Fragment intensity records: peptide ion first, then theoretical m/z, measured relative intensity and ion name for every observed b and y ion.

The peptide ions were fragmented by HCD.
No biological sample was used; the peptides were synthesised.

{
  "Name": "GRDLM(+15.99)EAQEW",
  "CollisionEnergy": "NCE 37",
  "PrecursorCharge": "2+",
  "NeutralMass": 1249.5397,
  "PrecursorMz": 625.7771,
  "data": {"205.097": [960, "y1"], "214.130": [80, "b2"], "295.142": [110, "b5^2+"], "329.157": [240, "b3"], "334.140": [40, "y2"], "359.663": [140, "b6^2+"], "395.182": [90, "b7^2+"], "442.241": [240, "b4"], "589.276": [480, "b5"], "718.319": [1000, "b6"], "789.356": [570, "b7"], "917.415": [510, "b8"], "1046.457": [230, "b9"]}
}

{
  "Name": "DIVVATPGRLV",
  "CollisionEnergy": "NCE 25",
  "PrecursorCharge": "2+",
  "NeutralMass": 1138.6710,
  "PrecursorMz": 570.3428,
  "data": {"229.118": [590, "b2"], "231.170": [20, "y2"], "271.176": [20, "y5^2+"], "321.700": [20, "y6^2+"], "328.187": [1000, "b3"], "406.753": [20, "y8^2+"], "427.255": [420, "b4"], "444.293": [30, "y4"], "455.261": [10, "b9^2+"], "456.287": [140, "y9^2+"], "498.292": [240, "b5"], "541.346": [770, "y5"], "599.340": [150, "b6"], "642.393": [610, "y6"], "713.430": [930, "y7"], "812.499": [630, "y8"], "909.515": [20, "b9"], "911.567": [150, "y9"]}
}

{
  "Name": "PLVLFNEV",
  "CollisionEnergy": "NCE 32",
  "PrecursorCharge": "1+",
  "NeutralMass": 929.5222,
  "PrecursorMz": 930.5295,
  "data": {"211.144": [670, "b2"], "247.129": [20, "y2"], "310.213": [1000, "b3"], "361.172": [60, "y3"], "423.297": [380, "b4"], "508.240": [30, "y4"], "570.365": [140, "b5"], "621.324": [30, "y5"], "684.408": [50, "b6"], "720.393": [10, "y6"], "813.451": [90, "b7"]}
}

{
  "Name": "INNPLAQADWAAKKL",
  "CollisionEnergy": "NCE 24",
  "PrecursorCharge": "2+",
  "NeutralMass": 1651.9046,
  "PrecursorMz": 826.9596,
  "data": {"132.102": [30, "y1"], "228.134": [510, "b2"], "260.197": [380, "y2"], "342.177": [480, "b3"], "388.292": [170, "y3"], "439.230": [60, "b4"], "459.329": [150, "y4"], "530.366": [140, "y5"], "552.314": [120, "b5"], "623.351": [170, "b6"], "656.375": [800, "y12^2+"], "697.365": [50, "b13^2+"], "713.396": [1000, "y13^2+"], "716.445": [420, "y6"], "751.410": [120, "b7"], "761.412": [360, "b14^2+"], "770.418": [570, "y14^2+"], "822.447": [60, "b8"], "831.472": [130, "y7"], "902.509": [260, "y8"], "937.474": [200, "b9"], "1030.568": [320, "y9"], "1101.605": [450, "y10"], "1194.590": [50, "b11"], "1214.689": [100, "y11"], "1265.627": [100, "b12"], "1311.742": [850, "y12"], "1393.722": [50, "b13"], "1425.785": [130, "y13"]}
}

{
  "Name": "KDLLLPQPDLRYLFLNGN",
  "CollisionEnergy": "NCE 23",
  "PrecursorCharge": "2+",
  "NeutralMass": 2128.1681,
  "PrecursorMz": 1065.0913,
  "data": {"244.129": [57, "b2"], "304.125": [38, "y3"], "357.213": [132, "b3"], "417.209": [38, "y4"], "470.297": [170, "b4"], "564.278": [57, "y5"], "583.381": [1000, "b5"], "677.362": [19, "y6"], "773.904": [76, "y13^2+"], "808.493": [132, "b7"], "830.446": [57, "y14^2+"], "856.990": [57, "b14^2+"], "913.532": [189, "b15^2+"], "943.530": [76, "y16^2+"], "970.554": [226, "b16^2+"], "999.065": [151, "b17^2+"], "1001.044": [38, "y17^2+"], "1020.572": [170, "b9"], "1109.610": [170, "y9"], "1321.690": [94, "y11"], "1546.801": [132, "y13"]}
}

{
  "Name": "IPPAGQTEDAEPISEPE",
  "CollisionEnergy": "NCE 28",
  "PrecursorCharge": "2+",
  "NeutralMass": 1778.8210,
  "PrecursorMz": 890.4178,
  "data": {"148.060": [50, "y1"], "211.144": [20, "b2"], "245.113": [1000, "y2"], "564.314": [20, "b6"], "671.325": [70, "y6"], "794.404": [20, "b8"], "909.431": [40, "b9"], "980.468": [60, "b10"], "1109.511": [380, "b11"], "1206.564": [20, "b12"], "1319.648": [70, "b13"], "1406.680": [10, "b14"], "1535.722": [110, "b15"]}
}

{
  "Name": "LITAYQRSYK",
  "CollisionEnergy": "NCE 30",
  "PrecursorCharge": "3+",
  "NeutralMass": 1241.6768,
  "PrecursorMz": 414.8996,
  "data": {"147.113": [220, "y1"], "227.175": [140, "b2"], "310.176": [60, "y2"], "341.188": [20, "y5^2+"], "397.208": [20, "y3"], "422.719": [430, "y6^2+"], "458.238": [340, "y7^2+"], "508.762": [1000, "y8^2+"], "553.309": [120, "y4"], "565.304": [170, "y9^2+"], "681.368": [280, "y5"], "844.431": [750, "y6"], "915.468": [320, "y7"], "1016.516": [90, "y8"]}
}

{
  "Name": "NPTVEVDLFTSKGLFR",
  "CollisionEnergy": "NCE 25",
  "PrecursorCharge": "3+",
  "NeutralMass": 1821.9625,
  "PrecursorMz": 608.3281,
  "data": {"175.119": [10, "y1"], "212.103": [188, "b2"], "313.151": [62, "b3"], "354.214": [10, "y6^2+"], "404.737": [52, "y7^2+"], "412.219": [31, "b4"], "478.272": [73, "y8^2+"], "492.293": [73, "y4"], "534.814": [146, "y9^2+"], "541.262": [31, "b5"], "592.327": [312, "y10^2+"], "620.388": [21, "y5"], "641.861": [385, "y11^2+"], "706.383": [1000, "y12^2+"], "755.357": [21, "b7"], "755.917": [458, "y13^2+"], "806.441": [354, "y14^2+"], "808.468": [52, "y7"], "854.967": [52, "y15^2+"], "868.441": [10, "b8"], "955.536": [21, "y8"]}
}

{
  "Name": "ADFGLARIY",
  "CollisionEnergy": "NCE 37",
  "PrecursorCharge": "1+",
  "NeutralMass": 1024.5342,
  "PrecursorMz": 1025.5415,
  "data": {"182.081": [10, "y1"], "187.071": [30, "b2"], "295.165": [70, "y2"], "334.140": [60, "b3"], "391.161": [410, "b4"], "451.266": [60, "y3"], "504.245": [190, "b5"], "522.303": [50, "y4"], "575.282": [70, "b6"], "635.388": [20, "y5"], "692.409": [40, "y6"], "731.383": [220, "b7"], "839.477": [1000, "y7"], "844.468": [20, "b8"], "954.504": [10, "y8"]}
}

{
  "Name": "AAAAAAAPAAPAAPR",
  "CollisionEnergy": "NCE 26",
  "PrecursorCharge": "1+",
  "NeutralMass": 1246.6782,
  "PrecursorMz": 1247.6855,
  "data": {"272.172": [450, "y2"], "427.230": [640, "b6"], "498.267": [750, "b7"], "511.299": [730, "y5"], "582.336": [370, "y6"], "595.320": [230, "b8"], "666.357": [500, "b9"], "737.394": [1000, "b10"], "750.426": [600, "y8"], "834.447": [230, "b11"], "905.484": [230, "b12"], "976.521": [380, "b13"]}
}

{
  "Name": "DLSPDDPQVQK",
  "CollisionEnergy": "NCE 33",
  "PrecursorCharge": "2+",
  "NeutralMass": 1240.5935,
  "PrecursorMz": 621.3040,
  "data": {"147.113": [160, "y1"], "229.118": [790, "b2"], "275.171": [150, "y2"], "300.179": [20, "y5^2+"], "316.150": [200, "b3"], "374.240": [120, "y3"], "463.733": [1000, "y8^2+"], "502.298": [30, "y4"], "507.249": [240, "y9^2+"], "599.351": [950, "y5"], "714.378": [220, "y6"], "829.405": [270, "y7"], "868.368": [20, "b8"], "926.458": [620, "y8"], "1013.490": [180, "y9"]}
}

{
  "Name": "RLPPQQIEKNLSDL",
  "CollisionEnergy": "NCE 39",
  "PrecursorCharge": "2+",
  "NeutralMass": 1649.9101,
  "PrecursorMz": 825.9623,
  "data": {"132.102": [110, "y1"], "247.129": [140, "y2"], "270.192": [820, "b2"], "367.245": [110, "b3"], "417.253": [70, "b7^2+"], "464.298": [70, "b4"], "481.775": [40, "b8^2+"], "545.822": [60, "b9^2+"], "592.357": [570, "b5"], "602.844": [590, "b10^2+"], "659.385": [120, "b11^2+"], "720.415": [760, "b6"], "833.499": [430, "b7"], "962.542": [1000, "b8"], "1090.637": [440, "b9"], "1204.680": [150, "b10"]}
}

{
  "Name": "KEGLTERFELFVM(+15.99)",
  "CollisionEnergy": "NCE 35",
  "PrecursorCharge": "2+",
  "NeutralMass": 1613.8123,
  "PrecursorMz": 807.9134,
  "data": {"166.053": [1000, "y1"], "258.145": [76, "b2"], "265.122": [337, "y2"], "315.166": [43, "b3"], "412.190": [22, "y3"], "428.250": [22, "b4"], "545.780": [163, "b9^2+"], "602.322": [196, "b10^2+"], "658.341": [33, "b6"], "675.856": [196, "b11^2+"], "725.390": [87, "b12^2+"], "814.442": [43, "b7"], "961.510": [33, "b8"], "1090.553": [152, "b9"], "1203.637": [109, "b10"], "1350.705": [98, "b11"]}
}